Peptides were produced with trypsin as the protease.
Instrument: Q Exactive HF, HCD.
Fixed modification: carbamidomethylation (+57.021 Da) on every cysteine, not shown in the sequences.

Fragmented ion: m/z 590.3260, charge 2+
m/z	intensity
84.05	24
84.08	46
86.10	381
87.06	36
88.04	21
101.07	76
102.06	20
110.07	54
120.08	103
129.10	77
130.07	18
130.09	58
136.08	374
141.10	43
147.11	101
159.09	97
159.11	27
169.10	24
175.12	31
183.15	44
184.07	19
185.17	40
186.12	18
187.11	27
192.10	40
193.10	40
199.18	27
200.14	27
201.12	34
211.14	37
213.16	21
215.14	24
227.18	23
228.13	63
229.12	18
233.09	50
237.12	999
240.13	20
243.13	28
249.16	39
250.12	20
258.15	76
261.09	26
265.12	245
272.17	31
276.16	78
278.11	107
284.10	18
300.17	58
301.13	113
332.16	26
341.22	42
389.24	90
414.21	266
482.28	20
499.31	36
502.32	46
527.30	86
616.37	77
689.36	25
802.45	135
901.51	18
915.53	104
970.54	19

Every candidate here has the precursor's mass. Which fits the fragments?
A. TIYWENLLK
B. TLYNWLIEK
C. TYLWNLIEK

C. Number of matched b and y ions: 4 for A, 6 for B and 8 for C.

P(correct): 0.99
Identified fragments: y1 (147.11), y2 (276.16), y3 (389.24), y4 (502.32), y5 (616.37), y6 (802.45), y7 (915.53), b2 (265.12), y1-H2O (129.10), y1-NH3 (130.09), y2-H2O (258.15), y5-NH3 2+ (300.17), a2 (237.12), internal LI-CO (199.18), internal NL-CO (200.14), internal IE-CO (215.14), internal LI (227.18), internal NL (228.13), internal IE (243.13), internal WN (301.13), internal NLI (341.22), internal LWN (414.21), internal LWNL (527.30), E-H2O immonium (84.05), K-NH3 immonium (84.08), L/I immonium (86.10), N immonium (87.06), E immonium (102.06), Y immonium (136.08), W immonium (159.09)